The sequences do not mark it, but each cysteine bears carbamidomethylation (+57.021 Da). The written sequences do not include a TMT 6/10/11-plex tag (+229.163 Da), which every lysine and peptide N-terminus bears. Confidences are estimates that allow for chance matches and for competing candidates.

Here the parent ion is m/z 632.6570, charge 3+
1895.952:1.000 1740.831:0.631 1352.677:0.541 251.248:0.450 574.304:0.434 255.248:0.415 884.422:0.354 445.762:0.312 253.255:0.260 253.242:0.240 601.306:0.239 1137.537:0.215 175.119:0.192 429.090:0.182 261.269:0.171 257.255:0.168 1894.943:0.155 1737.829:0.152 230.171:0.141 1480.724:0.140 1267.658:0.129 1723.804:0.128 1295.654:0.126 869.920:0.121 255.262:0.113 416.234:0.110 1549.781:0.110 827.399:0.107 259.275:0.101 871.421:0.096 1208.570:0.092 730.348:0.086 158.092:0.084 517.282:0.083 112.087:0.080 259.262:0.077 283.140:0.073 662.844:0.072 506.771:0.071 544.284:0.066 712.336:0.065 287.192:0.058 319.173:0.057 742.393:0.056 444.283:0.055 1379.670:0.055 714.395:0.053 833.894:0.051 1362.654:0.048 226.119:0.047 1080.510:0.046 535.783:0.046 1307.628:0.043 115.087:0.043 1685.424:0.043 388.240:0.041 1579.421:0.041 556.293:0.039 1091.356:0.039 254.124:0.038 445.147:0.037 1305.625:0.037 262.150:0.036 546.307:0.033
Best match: GETGPAGGRGPEGPQGSR (prob. 99%)
PTMs: only the fixed ones
Error: +2.3 ppm
Matched intensity: 53%
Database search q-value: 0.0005
Organism: Cyprinodon variegatus
Observed mass: 1894.949 Da
Order taken from the database: P5-A6, G7-R9, P14-Q15
Fragment assignments: [(112.087, "R-NH3 immonium"), (158.092, "y1-NH3"), (175.119, "y1"), (226.119, "internal GPA"), (230.171, "tag ion"), (262.150, "y2"), (283.140, "internal GPQ"), (287.192, "b1"), (319.173, "y3"), (388.240, "a2"), (416.234, "b2"), (506.771, "b9 2+"), (517.282, "b3"), (544.284, "y5"), (546.307, "a4"), (556.293, "b4-H2O"), (574.304, "b4"), (601.306, "y6"), (712.336, "y7-H2O"), (714.395, "a6"), (730.348, "y7"), (742.393, "b6"), (827.399, "y8"), (884.422, "y9"), (1080.510, "y11-NH3"), (1137.537, "y12-NH3"), (1208.570, "y13-NH3"), (1267.658, "a12"), (1295.654, "b12"), (1305.625, "y14-NH3"), (1352.677, "b13"), (1362.654, "y15-NH3"), (1379.670, "y15"), (1480.724, "y16"), (1895.952, "precursor")]

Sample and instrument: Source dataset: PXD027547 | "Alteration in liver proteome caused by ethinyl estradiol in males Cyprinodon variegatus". The sample is from Cyprinodon variegatus. Experimental condition: run type: fraction series; material: liver; sex: male; TMT mix: 5 ethinyl estradiol 100 ng/L pools and 5 solvent control (DMSO) pools; time: 7 days exposure. Protein cleavage by trypsin. Run on LTQ Orbitrap Elite.